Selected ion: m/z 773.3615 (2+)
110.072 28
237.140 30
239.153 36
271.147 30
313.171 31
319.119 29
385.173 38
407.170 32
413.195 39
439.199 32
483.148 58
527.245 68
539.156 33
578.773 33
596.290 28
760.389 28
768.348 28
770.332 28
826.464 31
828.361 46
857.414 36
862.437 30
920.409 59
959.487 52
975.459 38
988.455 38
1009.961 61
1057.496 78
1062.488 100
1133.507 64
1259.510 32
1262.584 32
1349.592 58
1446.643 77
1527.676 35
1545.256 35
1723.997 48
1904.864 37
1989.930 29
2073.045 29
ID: VPSEASFSDVHLEE
Confidence: 0.99
Also possible: -
Formula: C67H100N16O26; Calculated monoisotopic mass: 1544.6995 Da; Intensity explained: 39%; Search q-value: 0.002; Neutral mass: 1544.708 Da; Residues the ladder does not order: S3-E4, S8-D9, L12-E14
Peak assignments: y9 = 1062.488; y13 = 1446.643; y4 = 527.245; y10 = 1133.507; b9 = 920.409; y12 = 1349.592; y7 = 828.361; b4 = 413.195; internal PSEA = 385.173; y8 = 975.459; b11(2+) = 578.773; imm(H) = 110.072

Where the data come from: The specimen is from Homo sapiens. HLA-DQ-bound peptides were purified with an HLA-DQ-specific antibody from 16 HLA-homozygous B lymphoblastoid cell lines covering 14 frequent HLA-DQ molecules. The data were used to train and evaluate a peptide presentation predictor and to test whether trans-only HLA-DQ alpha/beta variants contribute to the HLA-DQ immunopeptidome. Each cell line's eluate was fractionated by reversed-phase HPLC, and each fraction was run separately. Sample conditions: run type: fraction series; material: HLA-homozygous B lymphoblastoid cells; medium: RPMI with 15% fetal bovine serum and sodium pyruvate; extract: HLA-DQ-bound peptides (SPVL3 antibody affinity eluate); fraction: RP-HPLC fraction 21. Was there a digestion step? No, the peptides were measured without protease treatment. MS used: TripleTOF 5600.